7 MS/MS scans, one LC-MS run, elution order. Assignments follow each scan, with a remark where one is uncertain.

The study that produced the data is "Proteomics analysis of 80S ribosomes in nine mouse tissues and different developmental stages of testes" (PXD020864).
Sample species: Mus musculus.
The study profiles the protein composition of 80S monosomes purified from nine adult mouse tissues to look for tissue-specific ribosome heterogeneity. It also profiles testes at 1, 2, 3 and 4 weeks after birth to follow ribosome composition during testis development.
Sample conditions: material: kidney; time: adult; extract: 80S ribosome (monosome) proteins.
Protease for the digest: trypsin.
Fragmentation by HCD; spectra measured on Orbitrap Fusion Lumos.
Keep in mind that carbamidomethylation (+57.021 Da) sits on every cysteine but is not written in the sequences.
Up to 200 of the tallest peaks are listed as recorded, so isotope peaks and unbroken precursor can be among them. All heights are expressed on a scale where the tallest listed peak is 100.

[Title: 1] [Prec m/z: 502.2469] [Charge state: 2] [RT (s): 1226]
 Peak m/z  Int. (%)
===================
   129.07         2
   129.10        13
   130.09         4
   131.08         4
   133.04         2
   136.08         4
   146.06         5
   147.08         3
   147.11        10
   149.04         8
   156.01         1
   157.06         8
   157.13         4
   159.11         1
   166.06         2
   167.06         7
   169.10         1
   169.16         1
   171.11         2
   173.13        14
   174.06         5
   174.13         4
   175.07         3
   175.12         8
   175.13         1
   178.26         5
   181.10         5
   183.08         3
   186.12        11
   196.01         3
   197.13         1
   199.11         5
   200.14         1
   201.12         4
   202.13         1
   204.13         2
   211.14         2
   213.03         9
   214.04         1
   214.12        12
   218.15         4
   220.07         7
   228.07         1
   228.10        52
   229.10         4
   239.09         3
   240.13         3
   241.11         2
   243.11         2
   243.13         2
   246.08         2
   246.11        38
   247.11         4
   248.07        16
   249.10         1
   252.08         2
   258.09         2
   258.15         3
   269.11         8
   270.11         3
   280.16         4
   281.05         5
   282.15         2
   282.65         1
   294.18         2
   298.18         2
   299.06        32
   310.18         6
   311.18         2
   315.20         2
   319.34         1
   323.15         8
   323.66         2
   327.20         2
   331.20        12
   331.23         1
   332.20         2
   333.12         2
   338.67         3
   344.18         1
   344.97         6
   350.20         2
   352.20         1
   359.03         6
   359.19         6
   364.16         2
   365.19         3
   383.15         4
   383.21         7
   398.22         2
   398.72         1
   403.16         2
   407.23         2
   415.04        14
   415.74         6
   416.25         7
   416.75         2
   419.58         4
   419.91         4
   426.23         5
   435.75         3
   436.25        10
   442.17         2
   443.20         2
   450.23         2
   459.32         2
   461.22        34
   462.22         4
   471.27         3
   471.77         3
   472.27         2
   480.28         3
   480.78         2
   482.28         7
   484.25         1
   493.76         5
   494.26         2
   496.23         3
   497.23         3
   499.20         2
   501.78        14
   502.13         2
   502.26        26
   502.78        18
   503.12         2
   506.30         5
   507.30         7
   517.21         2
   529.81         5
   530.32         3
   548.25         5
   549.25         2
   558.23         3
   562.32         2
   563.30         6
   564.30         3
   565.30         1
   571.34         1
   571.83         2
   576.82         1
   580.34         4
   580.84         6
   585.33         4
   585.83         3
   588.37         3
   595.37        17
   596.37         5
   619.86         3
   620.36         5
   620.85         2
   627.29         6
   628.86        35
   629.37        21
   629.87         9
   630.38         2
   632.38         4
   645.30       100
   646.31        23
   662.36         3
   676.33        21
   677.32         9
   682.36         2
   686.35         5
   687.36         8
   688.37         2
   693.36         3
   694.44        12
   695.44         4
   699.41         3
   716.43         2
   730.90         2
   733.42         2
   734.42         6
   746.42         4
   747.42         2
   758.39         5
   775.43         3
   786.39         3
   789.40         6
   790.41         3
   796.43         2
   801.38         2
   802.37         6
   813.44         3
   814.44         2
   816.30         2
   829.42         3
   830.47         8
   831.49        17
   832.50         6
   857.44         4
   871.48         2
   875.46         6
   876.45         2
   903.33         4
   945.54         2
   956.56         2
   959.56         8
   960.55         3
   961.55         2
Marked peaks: y(6) = 645.30; b(3)-H2O = 228.10; b(3) = 246.11; y(4) = 461.22; y(6) iso1 = 646.31; y(1)-H2O = 129.10; a(4) = 331.20; y(2)-H2O = 186.12; y(1) = 147.11; b(2)-H2O = 157.06; y(6)(2+) = 323.15; y(6)-H2O = 627.29; b(4) = 359.19; y(5) = 548.25; y(7) = 758.39; y(4) iso1 = 462.22; y(1)-NH3 = 130.09; b(3) iso1 = 247.11; b(3)-H2O iso1 = 229.10; y(8) = 829.42; b(2) = 175.07; a(2) = 147.08; Imm-C(cam) = 133.04; y(3) = 364.16; y(5) iso1 = 549.25; internal PSPCG = 499.20; a(4) iso1 = 332.20; internal PSPC = 442.17; y(2) = 204.13; y(4)-H2O = 443.20; y(6)(2+) iso1 = 323.66
Assignment: SSAIPSPCGK (confidence 0.99)
Apparently also in the isolation window: MHNIPVYK, 2+, precursor 501.27. Ions: b(2) = 269.11; y(2) = 310.18; b(3) = 383.15; b(4) = 496.23; y(4) = 506.30; y(6) = 733.42

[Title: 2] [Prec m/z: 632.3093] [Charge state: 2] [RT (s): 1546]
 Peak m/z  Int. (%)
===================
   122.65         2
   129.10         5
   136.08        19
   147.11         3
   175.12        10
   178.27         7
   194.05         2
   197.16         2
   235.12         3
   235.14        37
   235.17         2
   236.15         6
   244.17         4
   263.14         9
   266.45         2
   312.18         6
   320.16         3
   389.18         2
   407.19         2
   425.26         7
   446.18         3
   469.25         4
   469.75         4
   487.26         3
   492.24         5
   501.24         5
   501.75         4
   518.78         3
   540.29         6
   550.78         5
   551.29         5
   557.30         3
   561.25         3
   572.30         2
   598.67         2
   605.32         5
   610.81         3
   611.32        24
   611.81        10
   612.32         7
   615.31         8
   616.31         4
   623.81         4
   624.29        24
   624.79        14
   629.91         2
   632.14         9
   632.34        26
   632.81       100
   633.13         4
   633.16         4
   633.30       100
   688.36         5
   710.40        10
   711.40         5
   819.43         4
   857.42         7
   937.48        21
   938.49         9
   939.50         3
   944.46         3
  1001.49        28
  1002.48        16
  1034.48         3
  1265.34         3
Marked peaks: a(2) = 235.14; y(9) = 1001.49; y(9)-CH4SO = 937.48; Imm-Y = 136.08; y(9) iso1 = 1002.48; y(1) = 175.12; y(6) = 710.40; b(2) = 263.14; y(9)-CH4SO iso1 = 938.49; y(7) = 857.42; y(3) = 425.26; a(2) iso1 = 236.15; y(4) = 540.29; y(2) = 312.18; y(9)(2+) = 501.24; y(10)(2+) = 550.78; y(6) iso1 = 711.40; y(9)-H2O(2+) = 492.24; y(9)(2+) iso1 = 501.75; y(9)-CH4SO(2+) = 469.25; y(9)-CH4SO(2+) iso1 = 469.75; y(8) = 944.46; b(3) = 320.16; b(4) = 407.19; b(4)-H2O = 389.18
Assignment: YVGSM[+15.9949]VADIHR (confidence 0.99)

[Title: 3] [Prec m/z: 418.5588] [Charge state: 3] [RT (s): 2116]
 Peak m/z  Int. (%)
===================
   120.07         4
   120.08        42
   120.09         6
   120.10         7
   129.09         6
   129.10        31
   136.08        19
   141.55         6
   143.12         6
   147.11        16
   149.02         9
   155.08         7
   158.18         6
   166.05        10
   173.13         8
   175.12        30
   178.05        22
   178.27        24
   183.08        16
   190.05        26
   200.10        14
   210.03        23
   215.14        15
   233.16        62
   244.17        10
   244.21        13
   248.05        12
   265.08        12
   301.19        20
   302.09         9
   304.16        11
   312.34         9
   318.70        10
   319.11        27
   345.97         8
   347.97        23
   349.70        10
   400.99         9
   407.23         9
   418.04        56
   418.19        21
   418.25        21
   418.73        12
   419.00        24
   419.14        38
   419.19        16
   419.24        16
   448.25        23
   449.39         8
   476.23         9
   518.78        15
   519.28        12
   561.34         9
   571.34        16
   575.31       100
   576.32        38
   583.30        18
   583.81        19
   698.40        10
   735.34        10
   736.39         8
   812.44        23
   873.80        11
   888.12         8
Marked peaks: Imm-F = 120.08; y(1)-H2O = 129.10; y(4) = 448.25; y(7) = 812.44; y(3) = 301.19; y(10)-NH3(2+) iso1 = 583.81; y(10)-NH3(2+) = 583.30; b(2)-NH3 = 183.08; y(1) = 147.11; y(9)-H2O(2+) = 518.78; b(2) = 200.10; y(9)-H2O(2+) iso1 = 519.28; y(2) = 244.17; y(6)(2+) = 349.70; y(6) = 698.40; y(5) = 561.34
Assignment: AQEINHLFGPK (confidence 0.99)

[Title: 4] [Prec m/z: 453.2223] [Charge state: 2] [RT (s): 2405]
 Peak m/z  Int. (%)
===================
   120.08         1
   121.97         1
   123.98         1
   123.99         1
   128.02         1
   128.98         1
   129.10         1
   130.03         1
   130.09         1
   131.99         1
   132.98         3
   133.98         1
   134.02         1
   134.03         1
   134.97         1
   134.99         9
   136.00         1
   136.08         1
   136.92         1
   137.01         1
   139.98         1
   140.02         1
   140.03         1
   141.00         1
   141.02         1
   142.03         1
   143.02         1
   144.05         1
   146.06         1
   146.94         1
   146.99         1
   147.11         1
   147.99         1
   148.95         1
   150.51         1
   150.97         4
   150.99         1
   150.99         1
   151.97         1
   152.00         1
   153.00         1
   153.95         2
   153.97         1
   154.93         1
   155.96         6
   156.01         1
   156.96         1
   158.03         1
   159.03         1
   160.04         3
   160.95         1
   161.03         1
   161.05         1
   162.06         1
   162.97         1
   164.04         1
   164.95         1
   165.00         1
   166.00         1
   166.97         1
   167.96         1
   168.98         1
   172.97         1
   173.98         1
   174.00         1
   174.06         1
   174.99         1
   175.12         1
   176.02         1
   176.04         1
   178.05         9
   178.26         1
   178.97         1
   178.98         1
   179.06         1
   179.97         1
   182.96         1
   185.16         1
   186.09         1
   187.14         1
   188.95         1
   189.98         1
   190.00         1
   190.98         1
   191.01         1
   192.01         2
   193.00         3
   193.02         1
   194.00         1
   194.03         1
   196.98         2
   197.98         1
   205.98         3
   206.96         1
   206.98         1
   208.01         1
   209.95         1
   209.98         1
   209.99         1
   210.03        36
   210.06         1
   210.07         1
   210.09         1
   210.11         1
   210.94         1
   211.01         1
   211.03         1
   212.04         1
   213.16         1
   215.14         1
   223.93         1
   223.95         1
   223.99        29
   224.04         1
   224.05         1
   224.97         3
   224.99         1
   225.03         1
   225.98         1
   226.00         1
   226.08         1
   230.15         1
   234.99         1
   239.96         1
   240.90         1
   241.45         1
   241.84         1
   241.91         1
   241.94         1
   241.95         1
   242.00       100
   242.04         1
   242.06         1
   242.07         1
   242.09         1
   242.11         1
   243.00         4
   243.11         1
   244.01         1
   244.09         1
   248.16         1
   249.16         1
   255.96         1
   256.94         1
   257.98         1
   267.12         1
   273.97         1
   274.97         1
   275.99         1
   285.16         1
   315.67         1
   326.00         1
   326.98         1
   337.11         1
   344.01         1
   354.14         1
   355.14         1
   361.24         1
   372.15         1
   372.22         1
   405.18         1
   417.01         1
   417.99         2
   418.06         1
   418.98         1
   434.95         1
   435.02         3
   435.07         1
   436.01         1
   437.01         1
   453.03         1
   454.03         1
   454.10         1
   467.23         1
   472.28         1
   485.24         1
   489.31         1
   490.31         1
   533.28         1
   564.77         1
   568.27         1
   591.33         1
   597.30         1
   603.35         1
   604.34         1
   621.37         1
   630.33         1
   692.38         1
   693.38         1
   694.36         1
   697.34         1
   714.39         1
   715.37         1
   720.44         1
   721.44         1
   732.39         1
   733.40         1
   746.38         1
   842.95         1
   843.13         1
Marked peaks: y(6) = 732.39; a(1) = 146.06; y(2) = 248.16; y(6) iso1 = 733.40; b(1) = 174.06; y(5) = 603.35; y(6)-H2O = 714.39; y(1) = 147.11; y(6)-NH3 = 715.37; y(3) = 361.24; y(4)-NH3 = 472.28; y(1)-NH3 = 130.09; y(1)-H2O = 129.10; y(2)-H2O = 230.15; y(4) = 489.31
Assignment: [+42.0106]-MENQLTK (confidence 0.60)

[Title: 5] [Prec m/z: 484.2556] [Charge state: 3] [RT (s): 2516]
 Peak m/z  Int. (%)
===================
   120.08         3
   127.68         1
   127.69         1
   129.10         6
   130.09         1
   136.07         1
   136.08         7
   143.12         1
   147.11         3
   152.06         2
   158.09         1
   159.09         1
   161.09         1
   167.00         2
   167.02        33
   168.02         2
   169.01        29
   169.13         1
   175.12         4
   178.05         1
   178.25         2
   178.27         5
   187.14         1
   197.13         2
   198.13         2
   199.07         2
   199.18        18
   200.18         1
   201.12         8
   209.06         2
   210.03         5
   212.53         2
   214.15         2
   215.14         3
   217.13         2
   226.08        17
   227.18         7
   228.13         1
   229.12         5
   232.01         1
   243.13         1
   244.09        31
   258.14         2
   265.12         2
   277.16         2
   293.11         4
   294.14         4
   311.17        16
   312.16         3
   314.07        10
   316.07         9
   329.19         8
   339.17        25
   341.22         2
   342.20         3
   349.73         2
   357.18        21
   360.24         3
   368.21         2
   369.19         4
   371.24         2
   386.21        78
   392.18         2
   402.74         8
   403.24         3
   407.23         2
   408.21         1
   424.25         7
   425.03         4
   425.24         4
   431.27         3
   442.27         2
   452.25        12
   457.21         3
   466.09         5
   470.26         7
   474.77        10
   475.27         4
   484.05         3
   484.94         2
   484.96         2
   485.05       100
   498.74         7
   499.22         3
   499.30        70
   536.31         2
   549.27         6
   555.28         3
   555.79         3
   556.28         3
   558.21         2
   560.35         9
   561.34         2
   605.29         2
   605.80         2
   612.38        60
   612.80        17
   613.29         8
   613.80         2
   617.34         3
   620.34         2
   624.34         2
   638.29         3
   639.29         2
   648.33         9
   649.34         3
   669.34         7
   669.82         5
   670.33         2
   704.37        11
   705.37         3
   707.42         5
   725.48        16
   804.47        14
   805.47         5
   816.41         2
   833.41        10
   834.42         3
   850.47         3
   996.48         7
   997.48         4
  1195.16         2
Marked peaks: a(2) = 199.18; y(10)(2+) = 612.80; y(6) = 704.37; y(7) = 833.41; y(10)(2+) iso1 = 613.29; Imm-Y = 136.08; b(2) = 227.18; y(8) = 996.48; y(11)(2+) = 669.34; y(8)(2+) = 498.74; y(1)-H2O = 129.10; y(8) iso1 = 997.48; y(1) = 147.11; y(7) iso1 = 834.42; y(3) = 431.27; y(9)(2+) = 555.28; y(5) = 617.34; y(6) iso1 = 705.37; b(3) = 342.20; y(2)-NH3 = 258.14; b(7)-H2O = 816.41; a(2) iso1 = 200.18; y(1)-NH3 = 130.09; y(7)-H2O(2+) = 408.21
Assignment: LLDLYESADRQK (confidence 0.90)

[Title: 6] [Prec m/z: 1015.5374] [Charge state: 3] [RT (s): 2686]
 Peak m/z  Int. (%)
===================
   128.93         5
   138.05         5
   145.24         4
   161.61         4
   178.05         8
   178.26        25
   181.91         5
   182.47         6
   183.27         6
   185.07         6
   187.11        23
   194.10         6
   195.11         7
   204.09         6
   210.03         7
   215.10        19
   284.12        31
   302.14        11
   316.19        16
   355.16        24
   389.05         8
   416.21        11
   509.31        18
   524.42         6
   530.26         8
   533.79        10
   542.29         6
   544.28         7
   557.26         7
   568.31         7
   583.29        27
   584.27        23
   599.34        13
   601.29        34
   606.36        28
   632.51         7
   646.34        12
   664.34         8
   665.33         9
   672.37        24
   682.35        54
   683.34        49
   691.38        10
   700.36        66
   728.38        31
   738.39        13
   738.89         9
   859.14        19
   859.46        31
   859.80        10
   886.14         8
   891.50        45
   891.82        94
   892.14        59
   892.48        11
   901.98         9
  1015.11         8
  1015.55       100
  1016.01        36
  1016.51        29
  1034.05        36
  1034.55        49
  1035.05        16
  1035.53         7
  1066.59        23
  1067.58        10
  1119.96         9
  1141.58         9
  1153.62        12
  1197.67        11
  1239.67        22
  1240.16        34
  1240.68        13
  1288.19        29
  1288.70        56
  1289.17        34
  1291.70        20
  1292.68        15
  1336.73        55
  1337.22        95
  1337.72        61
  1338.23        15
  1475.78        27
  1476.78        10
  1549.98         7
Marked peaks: y(25)(2+) iso1 = 1337.22; y(25)(2+) iso2 = 1337.72; y(24)(2+) iso1 = 1288.70; y(25)(2+) = 1336.73; y(19)(2+) iso1 = 1034.55; y(19)(2+) = 1034.05; y(6) = 728.38; b(3)-H2O = 284.12; y(24)(2+) = 1288.19; internal PPPVSK = 606.36; y(13) = 1475.78; b(4)-H2O = 355.16; a(2) = 187.11; y(9) = 1066.59; y(23)(2+) = 1239.67; y(11) = 1291.70; b(2) = 215.10; internal PPVSK = 509.31; y(19)(2+) iso2 = 1035.05; y(25)(2+) iso3 = 1338.23; y(13)(2+) = 738.39; y(11)(2+) = 646.34; b(3) = 302.14; y(9) iso1 = 1067.58; y(13) iso1 = 1476.78; y(9)(2+) = 533.79; y(13)(2+) iso1 = 738.89; b(7) = 664.34
Assignment: DVSAPPPVSKPPAPTQPSPQPQIPCPARK (confidence 0.90)

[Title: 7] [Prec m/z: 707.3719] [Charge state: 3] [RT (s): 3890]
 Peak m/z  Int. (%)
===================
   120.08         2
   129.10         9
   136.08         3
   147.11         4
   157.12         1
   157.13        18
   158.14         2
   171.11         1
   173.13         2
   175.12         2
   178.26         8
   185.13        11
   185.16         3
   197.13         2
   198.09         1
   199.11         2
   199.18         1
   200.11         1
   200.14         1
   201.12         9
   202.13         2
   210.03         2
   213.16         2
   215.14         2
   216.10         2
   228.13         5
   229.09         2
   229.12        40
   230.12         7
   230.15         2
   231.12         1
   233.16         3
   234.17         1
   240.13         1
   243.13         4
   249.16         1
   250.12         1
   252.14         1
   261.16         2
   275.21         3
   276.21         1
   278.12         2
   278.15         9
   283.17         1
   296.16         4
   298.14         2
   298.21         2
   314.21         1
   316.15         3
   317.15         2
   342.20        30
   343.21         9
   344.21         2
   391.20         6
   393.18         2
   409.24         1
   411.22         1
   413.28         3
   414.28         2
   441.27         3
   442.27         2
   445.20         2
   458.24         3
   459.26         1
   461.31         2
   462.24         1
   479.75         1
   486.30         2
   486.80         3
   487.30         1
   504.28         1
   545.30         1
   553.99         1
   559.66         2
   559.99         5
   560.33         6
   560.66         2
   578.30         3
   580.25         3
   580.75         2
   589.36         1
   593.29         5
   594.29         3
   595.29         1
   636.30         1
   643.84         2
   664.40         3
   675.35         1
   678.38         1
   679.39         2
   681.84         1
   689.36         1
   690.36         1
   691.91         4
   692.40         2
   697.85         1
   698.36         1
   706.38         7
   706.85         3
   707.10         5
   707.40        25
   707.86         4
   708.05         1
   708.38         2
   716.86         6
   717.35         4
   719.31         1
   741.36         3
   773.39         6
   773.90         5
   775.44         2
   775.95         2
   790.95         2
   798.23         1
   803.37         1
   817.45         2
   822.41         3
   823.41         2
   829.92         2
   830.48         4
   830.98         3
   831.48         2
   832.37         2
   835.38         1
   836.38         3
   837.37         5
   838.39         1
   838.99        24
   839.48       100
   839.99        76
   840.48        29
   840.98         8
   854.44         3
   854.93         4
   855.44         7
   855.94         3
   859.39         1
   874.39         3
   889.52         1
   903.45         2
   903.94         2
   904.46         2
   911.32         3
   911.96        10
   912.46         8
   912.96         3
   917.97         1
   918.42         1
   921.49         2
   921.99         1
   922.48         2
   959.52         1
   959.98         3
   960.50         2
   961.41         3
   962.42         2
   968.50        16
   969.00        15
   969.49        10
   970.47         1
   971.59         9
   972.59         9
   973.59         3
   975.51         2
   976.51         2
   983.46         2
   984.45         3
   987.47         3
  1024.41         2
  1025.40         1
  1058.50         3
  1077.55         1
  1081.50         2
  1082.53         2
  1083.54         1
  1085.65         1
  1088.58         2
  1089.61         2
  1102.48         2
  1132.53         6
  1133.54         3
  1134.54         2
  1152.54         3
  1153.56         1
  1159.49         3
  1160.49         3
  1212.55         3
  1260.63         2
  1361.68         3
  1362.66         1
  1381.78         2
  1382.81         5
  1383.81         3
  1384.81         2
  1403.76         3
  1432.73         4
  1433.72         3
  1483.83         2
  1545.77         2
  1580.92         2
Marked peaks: a(2) = 157.13; y(16)(2+) = 968.50; y(16)(2+) iso1 = 969.00; b(2) = 185.13; y(15)(2+) = 911.96; y(2) = 278.15; y(1)-H2O = 129.10; y(15)(2+) iso1 = 912.46; y(14)(2+) iso1 = 855.44; internal LNY = 391.20; y(13)(2+) = 773.39; y(12)(2+) = 716.86; y(9) = 1132.53; y(13)(2+) iso1 = 773.90; y(12) = 1432.73; y(14)(2+) = 854.93; y(1) = 147.11; y(5) = 578.30; y(11) = 1361.68; y(9) iso1 = 1133.54; y(6) = 741.36; Imm-Y = 136.08; y(15)(2+) iso2 = 912.96; y(7) = 854.44; y(14)(2+) iso2 = 855.94; y(16)-NH3(2+) = 959.98; y(3) = 393.18; y(13) = 1545.77; y(9) iso2 = 1134.54; y(15)-NH3(2+) = 903.45; b(3) = 298.21; y(10) = 1260.63; a(2) iso1 = 158.14; internal ILNY = 504.28; y(4)-H2O(2+) = 252.14
Assignment: AILNYIATKYDLYGKDMK (confidence 0.99)
Apparently also in the isolation window: VELVPPTPAEIPTAIQSVKK, 3+, precursor 706.41. Ions: b(2) = 229.12; y(2) = 275.21; b(3) = 342.20; b(4) = 441.27; y(4) = 461.31; y(5) = 589.36; y(9) = 971.59